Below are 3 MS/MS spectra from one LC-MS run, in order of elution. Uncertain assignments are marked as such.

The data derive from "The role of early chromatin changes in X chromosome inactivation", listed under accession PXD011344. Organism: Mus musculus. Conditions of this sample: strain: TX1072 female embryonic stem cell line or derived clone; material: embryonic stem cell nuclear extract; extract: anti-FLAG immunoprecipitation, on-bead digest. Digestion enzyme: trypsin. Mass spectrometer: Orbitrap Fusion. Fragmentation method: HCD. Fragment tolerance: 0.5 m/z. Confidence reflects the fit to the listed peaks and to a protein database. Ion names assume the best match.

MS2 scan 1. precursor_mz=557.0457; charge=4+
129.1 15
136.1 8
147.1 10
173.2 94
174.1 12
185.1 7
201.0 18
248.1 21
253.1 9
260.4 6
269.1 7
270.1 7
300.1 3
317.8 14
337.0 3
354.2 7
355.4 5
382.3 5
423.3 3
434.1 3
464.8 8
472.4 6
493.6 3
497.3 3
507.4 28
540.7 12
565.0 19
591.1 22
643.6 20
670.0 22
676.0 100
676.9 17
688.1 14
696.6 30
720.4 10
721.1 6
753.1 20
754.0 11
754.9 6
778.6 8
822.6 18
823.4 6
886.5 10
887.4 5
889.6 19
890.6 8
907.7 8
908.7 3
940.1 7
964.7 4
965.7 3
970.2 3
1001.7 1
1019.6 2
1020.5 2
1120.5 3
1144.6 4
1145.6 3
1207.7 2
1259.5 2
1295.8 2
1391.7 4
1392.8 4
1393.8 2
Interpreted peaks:
  147.1 y1 +K
  248.1 y2 +T
  1019.6 y8
  1120.5 y9 +T
  1207.7 y10 +S
  1391.7 y12 +PS
  696.6 y12^2+
  464.8 y12^3+
  822.6 y14^2+ +HD
  907.7 y16^2+ +GL
  964.7 y17^2+ +N
  643.6 y17^3+
  676.0 y18^3+ +P
  201.0 b2 +SI
  129.1 y1-H2O
  472.4 y4-H2O
  173.2 a2
  136.1 imm. Y
  1020.5 y8 iso1
  1392.8 y12 iso1
Putative peptide: SIPNGLHDPSSTYIRPLETK
Assignment confidence: 98%

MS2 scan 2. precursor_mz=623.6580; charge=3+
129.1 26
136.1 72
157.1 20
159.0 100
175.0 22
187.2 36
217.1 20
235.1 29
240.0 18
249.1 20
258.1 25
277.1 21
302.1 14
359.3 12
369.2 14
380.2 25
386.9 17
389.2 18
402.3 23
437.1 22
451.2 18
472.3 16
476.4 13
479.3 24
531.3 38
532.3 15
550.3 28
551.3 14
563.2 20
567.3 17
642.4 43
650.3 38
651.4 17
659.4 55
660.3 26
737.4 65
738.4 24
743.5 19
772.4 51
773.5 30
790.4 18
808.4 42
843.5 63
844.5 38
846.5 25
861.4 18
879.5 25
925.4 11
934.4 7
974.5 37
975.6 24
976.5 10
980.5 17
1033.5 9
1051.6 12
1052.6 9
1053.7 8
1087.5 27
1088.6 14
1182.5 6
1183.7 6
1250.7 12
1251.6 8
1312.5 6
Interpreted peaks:
  175.0 y1 +R
  402.3 y3 +LN
  531.3 y4 +E
  659.4 y5 +Q
  772.4 y6 +L
  386.9 y6^2+
  843.5 y7 +A
  974.5 y8 +M
  1087.5 y9 +L
  1250.7 y10 +Y
  187.2 b2 +SV
  157.1 y1-H2O
  159.0 a2
  1182.5 a11
  136.1 imm. Y
  532.3 y4 iso1
  660.3 y5 iso1
  773.5 y6 iso1
  844.5 y7 iso1
  975.6 y8 iso1
  1088.6 y9 iso1
  1251.6 y10 iso1
Putative peptide: SVSTMLYLMALQELNR
Assignment confidence: 99%

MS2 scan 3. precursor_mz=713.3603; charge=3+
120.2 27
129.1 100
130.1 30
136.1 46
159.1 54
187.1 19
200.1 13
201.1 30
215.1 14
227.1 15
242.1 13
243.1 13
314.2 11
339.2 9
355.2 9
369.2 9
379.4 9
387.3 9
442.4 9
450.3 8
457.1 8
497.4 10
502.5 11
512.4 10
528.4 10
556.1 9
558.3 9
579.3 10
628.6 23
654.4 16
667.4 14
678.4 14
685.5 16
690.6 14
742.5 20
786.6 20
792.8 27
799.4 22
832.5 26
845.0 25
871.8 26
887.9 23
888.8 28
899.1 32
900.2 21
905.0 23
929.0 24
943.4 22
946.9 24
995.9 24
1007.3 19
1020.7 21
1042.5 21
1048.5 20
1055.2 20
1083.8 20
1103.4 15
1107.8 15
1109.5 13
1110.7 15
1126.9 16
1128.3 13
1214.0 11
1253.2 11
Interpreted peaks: none made
Putative peptide: unidentified